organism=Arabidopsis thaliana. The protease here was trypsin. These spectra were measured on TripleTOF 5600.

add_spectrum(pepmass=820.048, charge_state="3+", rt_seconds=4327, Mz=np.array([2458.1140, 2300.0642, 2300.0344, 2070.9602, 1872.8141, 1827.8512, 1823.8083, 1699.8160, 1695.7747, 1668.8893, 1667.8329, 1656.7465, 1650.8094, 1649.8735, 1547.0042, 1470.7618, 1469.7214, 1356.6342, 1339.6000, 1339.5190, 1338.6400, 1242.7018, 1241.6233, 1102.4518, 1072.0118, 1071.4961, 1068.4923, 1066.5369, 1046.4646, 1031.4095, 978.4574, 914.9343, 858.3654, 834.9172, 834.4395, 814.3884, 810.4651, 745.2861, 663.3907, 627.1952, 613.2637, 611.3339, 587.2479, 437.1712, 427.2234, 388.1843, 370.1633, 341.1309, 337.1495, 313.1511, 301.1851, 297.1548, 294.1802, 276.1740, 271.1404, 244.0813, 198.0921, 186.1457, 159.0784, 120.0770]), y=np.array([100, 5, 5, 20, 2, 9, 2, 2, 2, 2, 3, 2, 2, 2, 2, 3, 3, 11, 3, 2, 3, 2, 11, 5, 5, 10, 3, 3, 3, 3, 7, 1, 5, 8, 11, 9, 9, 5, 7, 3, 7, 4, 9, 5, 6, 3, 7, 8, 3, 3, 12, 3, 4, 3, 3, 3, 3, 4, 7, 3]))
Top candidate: GTGTAN[Deamidated]QC[Carbamidomethyl]PTIDGGSETFSFKPGK, probability 0.80; else GTGTANQC[Carbamidomethyl]PTIDGGSETFSFKPGK selected as M+1, probability 0.05; else anything else, probability 0.15
Protein match: Oxygen-evolving enhancer protein 1-1, chloroplastic (PSBO1, P23321)
Protein positions: 107-130
Protein's organism: Arabidopsis thaliana
Neutral mass: 2457.122 Da
Identified fragments, taking the likeliest candidate: {"301.1851": "y(3)", "663.3907": "y(6)", "810.4651": "y(7)", "1241.6233": "y(12)", "1356.6342": "y(13)", "1469.7214": "y(14)", "1667.8329": "y(16)", "1827.8512": "y(17)", "978.4574": "y(18)(2+)", "2070.9602": "y(19)", "1071.4961": "y(20)(2+)", "2300.0642": "y(22)", "159.0784": "b(2)", "388.1843": "b(5)", "1338.6400": "y(13)-H2O", "1339.6000": "y(13)-NH3", "1650.8094": "y(16)-NH3", "613.2637": "b(7)-H2O", "2458.1140": "precursor", "427.2234": "internal-PTID"}